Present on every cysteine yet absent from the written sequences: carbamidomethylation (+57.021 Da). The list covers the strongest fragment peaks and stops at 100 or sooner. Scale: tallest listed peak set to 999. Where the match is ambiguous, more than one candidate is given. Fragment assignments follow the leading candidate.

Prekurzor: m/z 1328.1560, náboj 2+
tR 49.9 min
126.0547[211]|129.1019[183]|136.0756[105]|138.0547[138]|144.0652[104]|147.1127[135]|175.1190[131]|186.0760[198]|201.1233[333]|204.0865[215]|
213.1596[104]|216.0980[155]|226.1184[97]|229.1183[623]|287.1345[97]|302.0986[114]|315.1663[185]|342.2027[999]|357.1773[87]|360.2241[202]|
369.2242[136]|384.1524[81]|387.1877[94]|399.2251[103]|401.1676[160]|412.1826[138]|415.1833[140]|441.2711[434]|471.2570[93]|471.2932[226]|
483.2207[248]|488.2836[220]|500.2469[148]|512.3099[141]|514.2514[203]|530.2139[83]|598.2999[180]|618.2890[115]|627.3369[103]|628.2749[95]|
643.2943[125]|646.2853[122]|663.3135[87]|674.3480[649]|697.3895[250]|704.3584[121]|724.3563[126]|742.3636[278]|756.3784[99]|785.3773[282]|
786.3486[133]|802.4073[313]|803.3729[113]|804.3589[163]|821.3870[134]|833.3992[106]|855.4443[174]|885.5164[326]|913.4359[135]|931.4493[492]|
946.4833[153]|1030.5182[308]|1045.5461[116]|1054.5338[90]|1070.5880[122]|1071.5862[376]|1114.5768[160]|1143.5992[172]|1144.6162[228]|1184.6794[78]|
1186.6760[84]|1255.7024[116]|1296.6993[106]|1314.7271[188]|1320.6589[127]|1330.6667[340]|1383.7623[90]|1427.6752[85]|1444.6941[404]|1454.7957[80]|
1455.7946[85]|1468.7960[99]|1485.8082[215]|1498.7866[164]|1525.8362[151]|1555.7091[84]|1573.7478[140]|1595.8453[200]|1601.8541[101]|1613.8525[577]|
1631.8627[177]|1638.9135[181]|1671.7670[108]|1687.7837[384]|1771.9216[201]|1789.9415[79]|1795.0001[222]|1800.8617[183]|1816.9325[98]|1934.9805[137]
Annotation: y1-H2O = 129.1019 | y1 = 147.1127 | a2 = 201.1233 | b2 = 229.1183 | int(ADD) = 302.0986 | b3 = 342.2027 | int(INE) = 357.1773 | y4 = 360.2241 | int(IVAD) = 399.2251 | int(VADD) = 401.1676 | int(ADDI) = 415.1833 | b4 = 441.2711 | y5-NH3 = 471.2570 | y5 = 488.2836 | b5 = 512.3099 | b6 = 627.3369 | y7 = 674.3480 | b7-H2O = 724.3563 | b7 = 742.3636 | y8-NH3 = 785.3773 | y8 = 802.4073 | b8 = 855.4443 | y9-H2O = 913.4359 | y9 = 931.4493 | y10 = 1030.5182 | y11 = 1143.5992 | y14-NH3 = 1427.6752 | y14 = 1444.6941 | y15 = 1573.7478 | y16 = 1687.7837 | y17 = 1800.8617
Peptide call: DIIVADDIINEN[+0.9840]GEIVEQGEQGGVK
Reliability: 55%

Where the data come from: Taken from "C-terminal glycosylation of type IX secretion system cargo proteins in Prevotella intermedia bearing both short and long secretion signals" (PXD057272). The sample was obtained from Prevotella intermedia ATCC 25611 = DSM 20706. Protease used: trypsin. Source instrument: Orbitrap Fusion Lumos.